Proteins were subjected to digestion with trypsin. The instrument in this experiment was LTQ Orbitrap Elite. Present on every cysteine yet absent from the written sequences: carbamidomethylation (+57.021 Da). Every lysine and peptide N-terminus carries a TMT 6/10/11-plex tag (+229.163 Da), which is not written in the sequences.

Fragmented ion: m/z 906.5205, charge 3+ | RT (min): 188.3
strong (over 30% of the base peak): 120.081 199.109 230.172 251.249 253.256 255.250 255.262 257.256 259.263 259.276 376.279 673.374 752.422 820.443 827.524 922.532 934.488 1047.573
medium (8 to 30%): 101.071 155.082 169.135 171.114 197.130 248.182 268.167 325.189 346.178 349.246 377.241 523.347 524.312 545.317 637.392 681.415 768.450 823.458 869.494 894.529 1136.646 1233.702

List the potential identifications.
LSDQFNLPVQLPPGLTSGTFK (prob. 0.99)

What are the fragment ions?
376.279: y1; 523.347: y2; 681.415: y4; 768.450: y5; 869.494: y6; 1136.646: y9; 1233.702: y10; 545.317: b3; 673.374: b4; 820.443: b5; 934.488: b6; 1047.573: b7; 268.167: int(PGL); 325.189: int(NLP); 101.071: imm. Q; 120.081: imm. F; 230.172: tag ion

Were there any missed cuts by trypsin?
Missed sites: 0.

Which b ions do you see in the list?
b3, b4, b5, b6 and b7.

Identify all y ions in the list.
y1, y2, y4, y5, y6, y9 and y10.